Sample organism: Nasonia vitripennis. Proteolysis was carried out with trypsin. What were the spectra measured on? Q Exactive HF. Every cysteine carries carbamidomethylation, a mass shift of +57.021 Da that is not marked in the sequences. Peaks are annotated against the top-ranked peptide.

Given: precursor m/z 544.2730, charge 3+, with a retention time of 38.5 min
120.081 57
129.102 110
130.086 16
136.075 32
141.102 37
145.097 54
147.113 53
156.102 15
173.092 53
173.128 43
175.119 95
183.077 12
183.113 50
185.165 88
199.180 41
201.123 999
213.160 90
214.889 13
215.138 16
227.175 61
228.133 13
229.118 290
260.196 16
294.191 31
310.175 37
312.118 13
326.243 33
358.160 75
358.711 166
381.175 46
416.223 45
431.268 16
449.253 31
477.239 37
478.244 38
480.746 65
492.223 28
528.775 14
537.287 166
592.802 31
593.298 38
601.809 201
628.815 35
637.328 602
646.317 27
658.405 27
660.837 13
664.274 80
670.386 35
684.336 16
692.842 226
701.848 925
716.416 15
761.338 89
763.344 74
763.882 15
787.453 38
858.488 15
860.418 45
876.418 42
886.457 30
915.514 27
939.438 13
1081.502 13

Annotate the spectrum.
175.12 → y1+ +R
431.27 → y3+ +KQ
294.19 → y4++ +R
716.42 → y5+ +E
358.71 → y5++
416.22 → y6++ +D
480.75 → y7++ +E
537.29 → y8++ +L
601.81 → y9++ +E
637.33 → y10++ +A
701.85 → y11++ +E
229.12 → b2+ +DL
358.16 → b3+ +E
528.78 → y8-NH3++
592.80 → y9-H2O++
593.30 → y9-NH3++
628.82 → y10-NH3++
692.84 → y11-H2O++
201.12 → a2+

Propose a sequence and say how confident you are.
DLEAELEDERKQR (prob. 0.99)

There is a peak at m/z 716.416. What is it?
The signal at m/z 716.416 is annotated y5+: the last 5 residues (ERKQR), charge 1+.

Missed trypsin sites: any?
2: after R10 and K11.